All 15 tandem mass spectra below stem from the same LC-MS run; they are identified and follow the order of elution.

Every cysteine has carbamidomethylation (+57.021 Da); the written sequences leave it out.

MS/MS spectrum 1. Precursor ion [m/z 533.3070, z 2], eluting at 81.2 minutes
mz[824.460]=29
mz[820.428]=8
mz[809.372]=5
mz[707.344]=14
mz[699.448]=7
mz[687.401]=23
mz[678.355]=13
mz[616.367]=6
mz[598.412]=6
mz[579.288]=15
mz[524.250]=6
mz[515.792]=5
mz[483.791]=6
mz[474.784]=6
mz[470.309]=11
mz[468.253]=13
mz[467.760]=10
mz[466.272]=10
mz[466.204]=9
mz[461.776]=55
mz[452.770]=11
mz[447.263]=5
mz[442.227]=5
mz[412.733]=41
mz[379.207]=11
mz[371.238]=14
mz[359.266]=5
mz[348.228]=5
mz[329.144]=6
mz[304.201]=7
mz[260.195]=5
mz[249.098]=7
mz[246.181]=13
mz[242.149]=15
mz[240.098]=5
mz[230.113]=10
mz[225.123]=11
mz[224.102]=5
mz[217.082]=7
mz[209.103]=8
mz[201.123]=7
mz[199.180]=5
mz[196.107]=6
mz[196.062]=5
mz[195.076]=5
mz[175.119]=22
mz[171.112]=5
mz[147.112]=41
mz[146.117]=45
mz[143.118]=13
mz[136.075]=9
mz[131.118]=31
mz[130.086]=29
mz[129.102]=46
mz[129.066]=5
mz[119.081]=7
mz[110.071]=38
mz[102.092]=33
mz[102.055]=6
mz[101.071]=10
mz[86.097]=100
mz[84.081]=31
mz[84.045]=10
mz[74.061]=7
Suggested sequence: LQHAQELVK [confident, 99%]
What each peak is:
84.045,imm. E-H2O
84.081,imm. K-NH3
86.097,imm. L/I
101.071,imm. Q
102.055,imm. E
110.071,imm. H
129.102,y1-H2O
130.086,y1-NH3
147.112,y1
209.103,HA internal
225.123,b2-NH3
242.149,b2
246.181,y2
329.144,AQE internal
359.266,y3
379.207,b3
412.733,y7++
442.227,AQEL internal
466.204,HAQE internal
467.760,y8-H2O++
468.253,y8-NH3++
616.367,y5
687.401,y6
707.344,b6
820.428,b7
824.460,y7

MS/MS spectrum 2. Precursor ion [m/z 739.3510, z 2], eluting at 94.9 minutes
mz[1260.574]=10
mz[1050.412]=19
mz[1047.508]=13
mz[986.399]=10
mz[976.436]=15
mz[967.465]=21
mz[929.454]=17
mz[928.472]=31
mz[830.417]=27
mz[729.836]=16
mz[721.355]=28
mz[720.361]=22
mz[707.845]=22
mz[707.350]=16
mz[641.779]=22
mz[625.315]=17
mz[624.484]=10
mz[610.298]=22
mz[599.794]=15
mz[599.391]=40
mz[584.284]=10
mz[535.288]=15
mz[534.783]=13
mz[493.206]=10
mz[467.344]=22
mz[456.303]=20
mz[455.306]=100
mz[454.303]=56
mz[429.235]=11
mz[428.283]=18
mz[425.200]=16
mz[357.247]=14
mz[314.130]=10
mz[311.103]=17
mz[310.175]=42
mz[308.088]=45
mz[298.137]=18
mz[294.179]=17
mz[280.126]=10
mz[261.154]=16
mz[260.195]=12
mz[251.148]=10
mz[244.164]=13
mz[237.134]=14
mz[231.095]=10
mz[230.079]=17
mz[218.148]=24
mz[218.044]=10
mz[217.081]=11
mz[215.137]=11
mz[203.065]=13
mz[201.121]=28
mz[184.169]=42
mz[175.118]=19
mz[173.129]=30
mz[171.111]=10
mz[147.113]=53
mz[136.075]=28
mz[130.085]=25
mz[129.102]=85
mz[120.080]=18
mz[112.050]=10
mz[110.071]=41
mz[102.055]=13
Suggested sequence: YM(+15.99)SIHGSEEPIAK [probable, 90%]
What each peak is:
102.055,imm. E
110.071,imm. H
129.102,y1-H2O
130.085,y1-NH3
136.075,imm. Y
147.113,y1
201.121,y2-NH3
218.148,y2
311.103,b2
428.283,y4
493.206,b4-H2O
707.350,prec-CH4SO++
830.417,y8
1050.412,b9

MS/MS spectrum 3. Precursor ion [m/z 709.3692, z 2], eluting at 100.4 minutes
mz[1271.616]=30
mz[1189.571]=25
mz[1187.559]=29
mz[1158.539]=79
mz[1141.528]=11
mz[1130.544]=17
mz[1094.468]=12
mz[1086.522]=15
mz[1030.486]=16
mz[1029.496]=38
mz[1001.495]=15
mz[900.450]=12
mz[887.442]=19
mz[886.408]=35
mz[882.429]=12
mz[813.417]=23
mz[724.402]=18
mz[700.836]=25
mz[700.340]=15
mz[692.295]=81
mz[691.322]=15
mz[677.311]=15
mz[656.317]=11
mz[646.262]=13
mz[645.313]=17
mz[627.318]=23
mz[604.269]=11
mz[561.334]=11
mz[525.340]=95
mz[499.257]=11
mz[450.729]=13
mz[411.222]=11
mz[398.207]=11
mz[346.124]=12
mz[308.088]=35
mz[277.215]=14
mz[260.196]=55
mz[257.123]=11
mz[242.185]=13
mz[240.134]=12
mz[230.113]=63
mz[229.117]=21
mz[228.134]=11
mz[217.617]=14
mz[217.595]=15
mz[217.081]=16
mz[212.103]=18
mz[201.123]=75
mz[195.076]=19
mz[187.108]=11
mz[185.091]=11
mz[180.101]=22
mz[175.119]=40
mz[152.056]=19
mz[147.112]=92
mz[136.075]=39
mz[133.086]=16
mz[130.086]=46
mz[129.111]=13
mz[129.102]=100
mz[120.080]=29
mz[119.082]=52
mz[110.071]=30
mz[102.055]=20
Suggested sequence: NREVQSVSEEIK [confident, 99%]
What each peak is:
102.055,imm. E
129.102,y1-H2O
130.086,y1-NH3
147.112,y1
242.185,y2-H2O
260.196,y2
346.124,SEE internal
398.207,b7-H2O++
450.729,b8++
499.257,b4
627.318,b5
813.417,b7
900.450,b8
1001.495,a9
1029.496,b9
1130.544,y10-NH3
1158.539,b10
1271.616,b11

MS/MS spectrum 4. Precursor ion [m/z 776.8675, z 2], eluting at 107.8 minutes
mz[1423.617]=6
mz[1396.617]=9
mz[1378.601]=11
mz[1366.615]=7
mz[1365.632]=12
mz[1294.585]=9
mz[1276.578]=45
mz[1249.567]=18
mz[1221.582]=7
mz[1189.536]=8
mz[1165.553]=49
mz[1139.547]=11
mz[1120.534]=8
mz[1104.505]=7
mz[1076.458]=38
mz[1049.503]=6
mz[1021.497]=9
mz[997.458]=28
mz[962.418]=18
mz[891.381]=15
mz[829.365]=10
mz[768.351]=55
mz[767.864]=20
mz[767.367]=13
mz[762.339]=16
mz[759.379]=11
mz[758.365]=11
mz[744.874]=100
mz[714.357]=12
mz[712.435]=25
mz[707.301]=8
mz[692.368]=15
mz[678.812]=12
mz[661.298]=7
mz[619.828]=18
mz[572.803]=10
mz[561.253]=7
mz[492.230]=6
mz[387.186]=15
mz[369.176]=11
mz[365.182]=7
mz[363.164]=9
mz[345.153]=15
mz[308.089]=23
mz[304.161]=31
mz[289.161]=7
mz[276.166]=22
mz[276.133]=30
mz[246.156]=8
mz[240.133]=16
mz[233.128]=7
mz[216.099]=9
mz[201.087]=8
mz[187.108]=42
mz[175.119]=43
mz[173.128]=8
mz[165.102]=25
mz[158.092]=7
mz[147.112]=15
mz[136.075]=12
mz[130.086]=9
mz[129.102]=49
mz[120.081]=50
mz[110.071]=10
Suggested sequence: RYEEEVGSVAEER [confident, 99%]
What each peak is:
136.075,imm. Y
158.092,y1-NH3
175.119,y1
304.161,y2
365.182,y7-H2O++
387.186,SVAE internal
707.301,b5
767.864,prec-H2O++
768.351,prec-NH3++
1021.497,a9
1049.503,b9
1104.505,y10
1120.534,b10
1249.567,b11
1378.601,b12
1396.617,y12

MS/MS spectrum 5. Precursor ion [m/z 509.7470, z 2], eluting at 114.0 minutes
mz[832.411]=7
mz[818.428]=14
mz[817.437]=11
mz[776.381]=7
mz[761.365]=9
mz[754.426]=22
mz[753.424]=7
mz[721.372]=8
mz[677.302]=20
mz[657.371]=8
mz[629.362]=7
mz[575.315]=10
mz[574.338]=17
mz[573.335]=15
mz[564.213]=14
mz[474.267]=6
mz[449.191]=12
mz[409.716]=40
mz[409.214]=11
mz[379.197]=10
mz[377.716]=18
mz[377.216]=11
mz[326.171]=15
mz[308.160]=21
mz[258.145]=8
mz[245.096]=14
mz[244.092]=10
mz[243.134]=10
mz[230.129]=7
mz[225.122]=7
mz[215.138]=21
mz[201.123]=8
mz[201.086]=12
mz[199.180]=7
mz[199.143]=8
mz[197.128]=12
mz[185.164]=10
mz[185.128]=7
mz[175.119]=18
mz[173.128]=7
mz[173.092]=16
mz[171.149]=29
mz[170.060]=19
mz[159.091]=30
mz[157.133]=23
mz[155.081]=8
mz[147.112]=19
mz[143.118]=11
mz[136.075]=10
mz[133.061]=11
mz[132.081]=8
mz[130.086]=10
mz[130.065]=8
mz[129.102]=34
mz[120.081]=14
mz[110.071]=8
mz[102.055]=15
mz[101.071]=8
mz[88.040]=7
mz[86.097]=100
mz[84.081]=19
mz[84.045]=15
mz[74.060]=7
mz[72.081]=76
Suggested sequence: WADLEEQK [probable, 90%]
What each peak is:
84.045,imm. E-H2O
84.081,imm. K-NH3
86.097,imm. L/I
88.040,imm. D
101.071,imm. Q
102.055,imm. E
129.102,y1-H2O
130.086,y1-NH3
147.112,y1
159.091,imm. W
230.129,a2
258.145,y2-NH3
761.365,y6
832.411,y7

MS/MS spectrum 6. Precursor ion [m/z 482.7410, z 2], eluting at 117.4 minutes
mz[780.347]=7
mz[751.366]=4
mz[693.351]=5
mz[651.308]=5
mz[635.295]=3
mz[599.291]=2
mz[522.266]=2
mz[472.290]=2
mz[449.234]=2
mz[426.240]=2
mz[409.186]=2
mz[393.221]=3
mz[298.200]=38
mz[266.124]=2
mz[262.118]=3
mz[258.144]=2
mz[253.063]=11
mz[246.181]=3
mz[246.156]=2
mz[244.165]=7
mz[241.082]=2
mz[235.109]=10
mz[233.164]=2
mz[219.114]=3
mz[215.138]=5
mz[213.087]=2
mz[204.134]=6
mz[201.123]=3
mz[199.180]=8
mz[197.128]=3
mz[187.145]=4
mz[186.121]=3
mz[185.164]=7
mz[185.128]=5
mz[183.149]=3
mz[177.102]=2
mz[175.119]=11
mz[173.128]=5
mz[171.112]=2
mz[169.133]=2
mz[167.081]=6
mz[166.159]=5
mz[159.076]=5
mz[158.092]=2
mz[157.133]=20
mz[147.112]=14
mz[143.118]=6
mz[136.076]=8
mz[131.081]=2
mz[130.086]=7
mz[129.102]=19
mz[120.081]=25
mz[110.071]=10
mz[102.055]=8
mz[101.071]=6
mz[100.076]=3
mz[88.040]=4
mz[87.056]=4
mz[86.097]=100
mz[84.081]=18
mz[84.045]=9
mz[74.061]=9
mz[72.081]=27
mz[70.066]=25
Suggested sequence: ALEEEFAR [confident, 99%]
What each peak is:
84.045,imm. E-H2O
86.097,imm. L/I
102.055,imm. E
120.081,imm. F
157.133,a2
158.092,y1-NH3
175.119,y1
185.128,b2
246.156,y2
393.221,y3
522.266,y4
651.308,y5
780.347,y6

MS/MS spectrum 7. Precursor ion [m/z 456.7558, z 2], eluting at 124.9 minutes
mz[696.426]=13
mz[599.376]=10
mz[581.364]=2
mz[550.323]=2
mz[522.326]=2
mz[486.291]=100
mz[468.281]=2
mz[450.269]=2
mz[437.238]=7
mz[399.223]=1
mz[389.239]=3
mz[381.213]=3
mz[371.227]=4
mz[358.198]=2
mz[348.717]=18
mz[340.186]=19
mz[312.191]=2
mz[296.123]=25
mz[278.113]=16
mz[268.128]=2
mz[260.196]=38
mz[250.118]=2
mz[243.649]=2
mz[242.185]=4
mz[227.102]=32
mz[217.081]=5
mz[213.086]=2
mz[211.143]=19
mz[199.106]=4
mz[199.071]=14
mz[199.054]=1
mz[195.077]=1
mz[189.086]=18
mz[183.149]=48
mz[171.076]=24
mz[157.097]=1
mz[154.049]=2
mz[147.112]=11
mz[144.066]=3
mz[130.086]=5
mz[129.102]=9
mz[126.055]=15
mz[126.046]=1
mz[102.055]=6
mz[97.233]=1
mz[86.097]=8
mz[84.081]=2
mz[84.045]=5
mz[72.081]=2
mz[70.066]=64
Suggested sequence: ESPLPEIK [confident, 99%]
What each peak is:
70.066,imm. P
84.045,imm. E-H2O
84.081,imm. K-NH3
86.097,imm. L/I
102.055,a1
129.102,y1-H2O
130.086,y1-NH3
147.112,y1
183.149,PL-CO internal
189.086,a2
199.071,b2-H2O
199.106,PE-CO internal
211.143,PL internal
217.081,b2
227.102,PE internal
242.185,y2-H2O
243.649,y4++
260.196,y2
296.123,b3-H2O
340.186,LPE internal
348.717,y6++
371.227,y3-H2O
389.239,y3
437.238,PLPE internal
468.281,y4-H2O
486.291,y4
550.323,PLPEI internal
581.364,y5-H2O
599.376,y5
696.426,y6

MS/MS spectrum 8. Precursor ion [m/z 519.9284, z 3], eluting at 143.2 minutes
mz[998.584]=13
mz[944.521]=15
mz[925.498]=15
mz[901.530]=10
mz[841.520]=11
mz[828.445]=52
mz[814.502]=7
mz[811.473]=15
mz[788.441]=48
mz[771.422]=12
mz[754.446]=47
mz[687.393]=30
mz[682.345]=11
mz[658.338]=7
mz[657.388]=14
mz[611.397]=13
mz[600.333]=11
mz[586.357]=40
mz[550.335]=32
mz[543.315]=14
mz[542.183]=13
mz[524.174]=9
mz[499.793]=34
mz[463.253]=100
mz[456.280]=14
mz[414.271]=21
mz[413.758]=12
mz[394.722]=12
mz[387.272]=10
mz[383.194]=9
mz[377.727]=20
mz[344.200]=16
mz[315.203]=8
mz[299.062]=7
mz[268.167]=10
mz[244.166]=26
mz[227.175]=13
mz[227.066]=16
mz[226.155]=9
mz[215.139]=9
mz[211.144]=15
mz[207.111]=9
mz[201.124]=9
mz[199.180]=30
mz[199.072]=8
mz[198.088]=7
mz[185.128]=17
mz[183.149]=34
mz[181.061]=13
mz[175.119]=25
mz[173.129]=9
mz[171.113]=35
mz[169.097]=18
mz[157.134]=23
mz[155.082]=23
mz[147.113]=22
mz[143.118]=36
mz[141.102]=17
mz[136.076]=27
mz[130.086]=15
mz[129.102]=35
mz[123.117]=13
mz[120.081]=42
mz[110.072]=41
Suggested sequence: QDDGGSPITHYLVR [confident, 99%]
What each peak is:
110.072,imm. H
136.076,imm. Y
175.119,y1
227.066,b2-NH3
344.200,y5++
387.272,y3
394.722,y6++
499.793,y8++
542.183,b6-H2O
543.315,y9++
550.335,y4
600.333,y11++
687.393,y5
771.422,y6-NH3
788.441,y6
901.530,y7
998.584,y8

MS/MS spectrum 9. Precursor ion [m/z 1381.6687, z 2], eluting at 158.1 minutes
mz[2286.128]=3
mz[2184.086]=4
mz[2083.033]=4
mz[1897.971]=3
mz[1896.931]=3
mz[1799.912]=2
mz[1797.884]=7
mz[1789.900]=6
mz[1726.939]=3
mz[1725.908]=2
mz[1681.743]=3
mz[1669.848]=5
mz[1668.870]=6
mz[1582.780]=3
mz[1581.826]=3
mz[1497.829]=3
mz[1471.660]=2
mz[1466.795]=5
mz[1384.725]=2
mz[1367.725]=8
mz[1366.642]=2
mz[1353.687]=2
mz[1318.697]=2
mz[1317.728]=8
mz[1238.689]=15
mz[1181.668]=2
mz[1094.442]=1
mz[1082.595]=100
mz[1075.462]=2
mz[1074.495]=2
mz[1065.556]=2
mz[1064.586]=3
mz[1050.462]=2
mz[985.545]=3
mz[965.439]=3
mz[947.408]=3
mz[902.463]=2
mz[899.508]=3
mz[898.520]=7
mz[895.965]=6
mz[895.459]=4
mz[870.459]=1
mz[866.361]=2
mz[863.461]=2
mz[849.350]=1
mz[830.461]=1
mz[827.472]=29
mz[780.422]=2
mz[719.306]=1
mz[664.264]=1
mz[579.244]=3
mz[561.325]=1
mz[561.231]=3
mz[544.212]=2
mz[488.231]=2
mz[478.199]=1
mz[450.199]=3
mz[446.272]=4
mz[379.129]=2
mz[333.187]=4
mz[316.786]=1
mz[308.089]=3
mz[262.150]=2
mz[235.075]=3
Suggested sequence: M(+15.99)SSGVTTGEVESDVEGVPSAPGQVIASR [confident, 99%]
What each peak is:
235.075,b2
262.150,y2
333.187,y3
379.129,b4
446.272,y4
478.199,b5
561.231,b6-H2O
579.244,b6
719.306,b8-H2O
827.472,y8
866.361,b9
898.520,y9
947.408,b10-H2O
965.439,b10
985.545,y10
1064.586,y11-H2O
1065.556,y11-NH3
1082.595,y11
1181.668,y12
1238.689,y13
1367.725,y14
1466.795,y15
1581.826,y16
1668.870,y17
1797.884,y18
2083.033,y21
2184.086,y22

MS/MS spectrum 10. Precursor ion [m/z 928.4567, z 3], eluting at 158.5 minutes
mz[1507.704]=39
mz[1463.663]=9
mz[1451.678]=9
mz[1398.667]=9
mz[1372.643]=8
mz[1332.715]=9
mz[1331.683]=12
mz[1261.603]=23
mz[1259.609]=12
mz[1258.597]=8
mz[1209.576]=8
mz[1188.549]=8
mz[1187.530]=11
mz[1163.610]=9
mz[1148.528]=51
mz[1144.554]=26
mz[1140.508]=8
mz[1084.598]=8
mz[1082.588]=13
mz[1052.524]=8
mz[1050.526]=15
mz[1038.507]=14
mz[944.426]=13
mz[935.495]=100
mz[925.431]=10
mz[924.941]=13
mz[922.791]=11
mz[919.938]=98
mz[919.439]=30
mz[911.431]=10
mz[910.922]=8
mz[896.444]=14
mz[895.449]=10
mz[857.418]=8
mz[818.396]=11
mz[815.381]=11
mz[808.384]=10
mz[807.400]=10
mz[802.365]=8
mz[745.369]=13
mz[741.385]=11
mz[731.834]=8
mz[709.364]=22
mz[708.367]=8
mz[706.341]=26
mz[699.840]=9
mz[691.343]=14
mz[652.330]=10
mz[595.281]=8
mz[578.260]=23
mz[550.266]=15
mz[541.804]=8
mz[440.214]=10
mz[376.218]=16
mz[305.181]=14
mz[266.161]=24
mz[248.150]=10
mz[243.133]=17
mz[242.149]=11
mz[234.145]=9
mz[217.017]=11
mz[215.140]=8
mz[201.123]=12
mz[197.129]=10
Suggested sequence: HKTDLNPDNLKGGDDLDPNYVLSSR [probable, 90%]
What each peak is:
248.150,b2-H2O
266.161,b2
440.214,DLNP internal
709.364,b6
802.365,b15-NH3++
818.396,y15++
922.791,prec-NH3+++
924.941,b17++
935.495,y8
1050.526,y9
1163.610,y10
1209.576,b22-NH3++
1259.609,y23++
1261.603,b23++
1507.704,y14

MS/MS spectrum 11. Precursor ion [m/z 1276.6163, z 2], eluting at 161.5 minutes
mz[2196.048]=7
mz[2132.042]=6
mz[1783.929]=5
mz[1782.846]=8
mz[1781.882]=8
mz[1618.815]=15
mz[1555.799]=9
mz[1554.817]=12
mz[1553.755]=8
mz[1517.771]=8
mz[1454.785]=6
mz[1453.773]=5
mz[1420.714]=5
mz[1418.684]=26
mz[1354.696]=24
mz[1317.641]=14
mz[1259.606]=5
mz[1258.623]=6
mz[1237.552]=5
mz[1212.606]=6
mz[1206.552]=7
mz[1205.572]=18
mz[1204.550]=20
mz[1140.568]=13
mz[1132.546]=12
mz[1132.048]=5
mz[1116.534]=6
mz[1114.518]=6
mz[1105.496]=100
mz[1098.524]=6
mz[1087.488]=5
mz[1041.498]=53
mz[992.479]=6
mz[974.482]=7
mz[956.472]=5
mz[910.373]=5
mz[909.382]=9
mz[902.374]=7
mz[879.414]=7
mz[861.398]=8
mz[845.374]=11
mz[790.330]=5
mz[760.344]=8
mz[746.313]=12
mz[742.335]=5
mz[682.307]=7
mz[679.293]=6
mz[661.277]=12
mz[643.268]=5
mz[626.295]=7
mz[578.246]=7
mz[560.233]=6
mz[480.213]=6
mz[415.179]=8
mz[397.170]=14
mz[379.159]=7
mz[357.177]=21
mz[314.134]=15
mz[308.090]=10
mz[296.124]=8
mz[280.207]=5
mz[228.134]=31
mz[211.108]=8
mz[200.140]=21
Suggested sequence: NLEPDTTYTVTLVPVYHEM(+15.99)EGK [confident, 99%]
What each peak is:
200.140,a2
211.108,b2-NH3
228.134,b2
296.124,PDT-H2O internal
314.134,PDT internal
357.177,b3
415.179,PDTT internal
480.213,y4
578.246,PDTTY internal
626.295,PVYHE internal
679.293,PDTTYT internal
746.313,y6
845.374,y7-CH4SO
909.382,y7
992.479,y17++
1041.498,y18-NH3++
1087.488,y9-H2O
1098.524,y19++
1105.496,y9
1116.534,b10-H2O
1140.568,y10-CH4SO
1204.550,y10
1317.641,y11
1354.696,y12-CH4SO
1418.684,y12
1453.773,y13-CH4SO
1454.785,y13-CH4SO iso1
1517.771,y13
1554.817,y14-CH4SO
1618.815,y14
1781.882,y15
2132.042,y19-CH4SO
2196.048,y19

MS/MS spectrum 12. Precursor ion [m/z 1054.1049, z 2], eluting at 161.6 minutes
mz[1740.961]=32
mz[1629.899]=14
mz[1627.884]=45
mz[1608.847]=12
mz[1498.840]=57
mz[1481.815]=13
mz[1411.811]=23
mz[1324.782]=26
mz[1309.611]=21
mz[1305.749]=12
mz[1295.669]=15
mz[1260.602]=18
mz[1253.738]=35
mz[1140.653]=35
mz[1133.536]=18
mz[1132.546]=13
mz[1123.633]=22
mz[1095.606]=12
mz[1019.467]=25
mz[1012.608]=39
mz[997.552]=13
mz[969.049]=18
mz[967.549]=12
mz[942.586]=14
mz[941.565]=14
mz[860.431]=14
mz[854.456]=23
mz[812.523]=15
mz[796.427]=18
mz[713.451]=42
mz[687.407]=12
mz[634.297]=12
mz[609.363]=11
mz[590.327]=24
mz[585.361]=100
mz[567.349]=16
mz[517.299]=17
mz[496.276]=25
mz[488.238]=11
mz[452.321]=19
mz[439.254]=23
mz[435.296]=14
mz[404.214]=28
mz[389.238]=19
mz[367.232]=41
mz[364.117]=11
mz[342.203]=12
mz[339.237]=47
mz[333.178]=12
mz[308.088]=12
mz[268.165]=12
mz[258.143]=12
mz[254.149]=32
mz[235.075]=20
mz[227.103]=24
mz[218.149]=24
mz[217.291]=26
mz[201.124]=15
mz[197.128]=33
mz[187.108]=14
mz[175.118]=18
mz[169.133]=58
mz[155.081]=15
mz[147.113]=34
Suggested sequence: IGPVLESSALQAEVKPVLEK [confident, 99%]
What each peak is:
147.113,y1
155.081,GP internal
169.133,PV-CO internal
197.128,PV internal
254.149,GPV internal
258.143,y2-H2O
268.165,b3
339.237,a4
342.203,VLE internal
367.232,b4
389.238,y3
439.254,PVLE internal
567.349,y5-H2O
585.361,y5
609.363,b6
713.451,y6
812.523,y7
854.456,b9
941.565,y8
967.549,b10
969.049,y18++
997.552,y19++
1012.608,y9
1095.606,b11
1123.633,y10-NH3
1140.653,y10
1253.738,y11
1295.669,b13
1324.782,y12
1411.811,y13
1481.815,y14-NH3
1498.840,y14
1627.884,y15
1740.961,y16

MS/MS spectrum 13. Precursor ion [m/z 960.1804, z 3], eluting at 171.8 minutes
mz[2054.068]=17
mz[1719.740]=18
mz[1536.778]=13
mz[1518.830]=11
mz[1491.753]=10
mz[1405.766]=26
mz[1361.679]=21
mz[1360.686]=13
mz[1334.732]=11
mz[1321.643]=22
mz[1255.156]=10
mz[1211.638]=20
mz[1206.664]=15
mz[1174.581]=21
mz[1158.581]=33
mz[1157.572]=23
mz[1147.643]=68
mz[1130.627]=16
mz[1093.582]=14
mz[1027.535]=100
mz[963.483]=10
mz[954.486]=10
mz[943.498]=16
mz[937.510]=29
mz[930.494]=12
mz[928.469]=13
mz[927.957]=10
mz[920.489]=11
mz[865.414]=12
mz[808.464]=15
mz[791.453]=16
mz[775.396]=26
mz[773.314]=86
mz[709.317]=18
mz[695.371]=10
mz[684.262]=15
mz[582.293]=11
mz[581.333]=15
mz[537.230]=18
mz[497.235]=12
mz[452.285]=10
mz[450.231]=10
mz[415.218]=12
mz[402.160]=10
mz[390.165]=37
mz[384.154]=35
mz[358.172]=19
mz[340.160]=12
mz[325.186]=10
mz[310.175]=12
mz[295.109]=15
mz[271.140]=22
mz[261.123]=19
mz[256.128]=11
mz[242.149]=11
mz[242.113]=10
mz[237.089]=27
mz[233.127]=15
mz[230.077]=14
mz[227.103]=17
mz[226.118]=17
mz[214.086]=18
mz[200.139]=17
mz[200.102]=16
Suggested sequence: GAAAVSPGTLPPGLTEEEAEELRLELTK [probable, 90%]
What each peak is:
200.102,b3
271.140,b4
930.494,y16++
954.486,prec-NH3+++
1027.535,y18++
1211.638,y22++
1255.156,y23++
2054.068,y18
Probably mixed in: NNKPQLLEPIPYEFM(+15.99)A, charge 2, m/z 960.48; its peaks: y2 237.089, y6 773.314, b7 808.464, b8 937.510, b10 1147.643

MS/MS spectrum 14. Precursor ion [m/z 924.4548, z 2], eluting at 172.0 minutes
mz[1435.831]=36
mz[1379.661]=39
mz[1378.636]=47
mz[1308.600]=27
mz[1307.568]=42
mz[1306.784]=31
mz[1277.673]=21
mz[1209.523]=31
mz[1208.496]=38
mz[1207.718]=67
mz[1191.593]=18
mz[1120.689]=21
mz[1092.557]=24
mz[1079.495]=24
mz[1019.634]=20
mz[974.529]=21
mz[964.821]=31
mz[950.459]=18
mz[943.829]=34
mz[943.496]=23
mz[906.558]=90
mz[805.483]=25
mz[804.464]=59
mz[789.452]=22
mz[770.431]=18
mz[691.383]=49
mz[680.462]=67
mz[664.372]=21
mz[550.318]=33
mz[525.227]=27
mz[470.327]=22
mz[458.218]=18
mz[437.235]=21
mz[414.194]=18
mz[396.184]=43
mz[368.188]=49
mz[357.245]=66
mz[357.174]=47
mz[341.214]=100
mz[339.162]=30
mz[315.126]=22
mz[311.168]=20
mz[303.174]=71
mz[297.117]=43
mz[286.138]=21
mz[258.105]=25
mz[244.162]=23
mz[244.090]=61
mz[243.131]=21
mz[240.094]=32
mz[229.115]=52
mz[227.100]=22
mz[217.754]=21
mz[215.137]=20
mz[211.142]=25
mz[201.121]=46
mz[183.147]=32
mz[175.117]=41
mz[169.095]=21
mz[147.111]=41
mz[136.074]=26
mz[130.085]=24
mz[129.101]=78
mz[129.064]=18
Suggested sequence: ENLLAVEENFSALDQR [probable, 90%]
What each peak is:
175.117,y1
244.090,b2
303.174,y2
339.162,b3-H2O
357.174,b3
950.459,y8
1079.495,y9
1378.636,y12

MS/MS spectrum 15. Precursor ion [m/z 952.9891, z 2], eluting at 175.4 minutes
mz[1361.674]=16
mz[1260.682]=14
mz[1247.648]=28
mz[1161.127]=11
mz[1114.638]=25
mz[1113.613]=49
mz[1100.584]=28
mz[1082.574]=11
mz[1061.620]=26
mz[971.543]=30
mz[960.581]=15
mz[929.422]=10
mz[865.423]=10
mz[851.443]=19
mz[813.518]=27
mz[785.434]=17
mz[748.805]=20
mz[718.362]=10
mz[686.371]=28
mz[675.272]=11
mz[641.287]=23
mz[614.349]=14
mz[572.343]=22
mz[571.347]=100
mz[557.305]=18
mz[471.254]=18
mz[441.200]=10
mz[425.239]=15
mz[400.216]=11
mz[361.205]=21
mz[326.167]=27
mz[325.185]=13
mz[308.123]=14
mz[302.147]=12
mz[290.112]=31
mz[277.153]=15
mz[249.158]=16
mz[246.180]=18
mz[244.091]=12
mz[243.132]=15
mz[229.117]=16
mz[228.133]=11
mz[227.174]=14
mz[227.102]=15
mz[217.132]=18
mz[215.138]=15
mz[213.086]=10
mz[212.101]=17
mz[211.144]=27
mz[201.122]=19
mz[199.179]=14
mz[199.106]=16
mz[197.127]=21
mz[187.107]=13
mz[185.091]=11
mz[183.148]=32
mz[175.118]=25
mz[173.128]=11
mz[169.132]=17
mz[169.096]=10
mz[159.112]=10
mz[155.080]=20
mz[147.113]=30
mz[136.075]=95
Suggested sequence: LEGPFNFESVVDPIDVK [confident, 99%]
What each peak is:
147.113,y1
215.138,a2
243.132,b2
246.180,y2
302.147,GPF internal
326.167,DPI internal
361.205,y3
425.239,VDPI internal
441.200,DPID internal
571.347,y5
641.287,b6-NH3
686.371,y6
785.434,y7
971.543,y9
1082.574,y10-H2O
1100.584,y10
1247.648,y11
1361.674,y12

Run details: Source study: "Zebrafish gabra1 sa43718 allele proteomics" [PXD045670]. The biological source of the sample is Danio rerio. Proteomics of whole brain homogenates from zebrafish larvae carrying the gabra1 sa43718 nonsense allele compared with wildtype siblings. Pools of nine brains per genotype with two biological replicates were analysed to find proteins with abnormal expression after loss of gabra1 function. TCA precipitation, PreOmics iST tryptic digestion, C18 nanoLC (180 min gradient), Q Exactive Plus DDA top10 positive mode, label-free spectral counts. Conditions of this sample: material: whole brain homogenate. Enzyme: trypsin.